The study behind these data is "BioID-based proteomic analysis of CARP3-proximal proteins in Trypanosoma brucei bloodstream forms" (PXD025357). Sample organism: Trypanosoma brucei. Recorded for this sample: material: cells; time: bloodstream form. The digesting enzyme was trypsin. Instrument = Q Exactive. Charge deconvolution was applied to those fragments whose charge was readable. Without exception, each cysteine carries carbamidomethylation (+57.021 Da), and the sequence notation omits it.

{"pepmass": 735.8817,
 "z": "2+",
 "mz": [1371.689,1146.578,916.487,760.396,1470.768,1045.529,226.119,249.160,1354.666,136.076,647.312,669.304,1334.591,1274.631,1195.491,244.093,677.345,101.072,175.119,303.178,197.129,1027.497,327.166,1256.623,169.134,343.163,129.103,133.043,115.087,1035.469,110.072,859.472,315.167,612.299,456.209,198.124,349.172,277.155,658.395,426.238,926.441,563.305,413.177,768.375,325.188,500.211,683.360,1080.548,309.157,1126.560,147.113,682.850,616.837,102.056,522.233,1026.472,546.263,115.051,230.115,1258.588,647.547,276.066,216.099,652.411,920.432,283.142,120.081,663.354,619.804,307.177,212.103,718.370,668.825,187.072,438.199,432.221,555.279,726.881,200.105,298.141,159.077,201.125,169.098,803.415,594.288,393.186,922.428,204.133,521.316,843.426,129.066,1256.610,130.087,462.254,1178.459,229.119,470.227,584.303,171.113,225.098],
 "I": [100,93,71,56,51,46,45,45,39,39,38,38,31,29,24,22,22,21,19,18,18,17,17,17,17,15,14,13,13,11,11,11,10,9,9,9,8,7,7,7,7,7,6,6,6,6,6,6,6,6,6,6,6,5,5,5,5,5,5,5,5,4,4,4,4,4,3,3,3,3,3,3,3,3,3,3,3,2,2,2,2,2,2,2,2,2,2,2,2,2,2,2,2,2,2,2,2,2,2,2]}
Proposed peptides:
1) VPQTEGVITNEQR - 0.99
Mods: none | Calculated monoisotopic mass: 1469.7474 Da | Mass error: +1.0 ppm | Bonds covered: 12 of 12 | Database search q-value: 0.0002 | From protein: U3 small nucleolar RNA-associated protein 15 C-terminal domain-containing protein (Tb08.26N11.450, Q581Y4) | Protein positions: 65-77 | Order not fixed by the main ion series: none
What each peak is: 101.072 -> immonium Q | 102.056 -> immonium E | 159.077 -> int EG-CO | 169.134 -> a2 | 175.119 -> y1 | 187.072 -> int EG | 197.129 -> b2 | 198.124 -> int PQ-CO | 212.103 -> int QT-H2O | 216.099 -> int TN | 226.119 -> int PQ | 230.115 -> int QT | 244.093 -> int NE | 303.178 -> y2 | 307.177 -> b3-H2O | 309.157 -> int PQT-H2O | 325.188 -> b3 | 327.166 -> int PQT | 426.238 -> b4 | 432.221 -> y3 | 456.209 -> int PQTE | 546.263 -> y4 | 555.279 -> b5 | 584.303 -> a6 | 594.288 -> b6-H2O | 612.299 -> b6 | 647.312 -> y5 | 677.345 -> y12-H2O^2 | 726.881 -> parent-H2O^2 | 760.396 -> y6 | 859.472 -> y7 | 916.487 -> y8 | 1045.529 -> y9 | 1146.578 -> y10 | 1256.623 -> y11-H2O | 1274.631 -> y11 | 1354.666 -> y12-NH3 | 1371.689 -> y12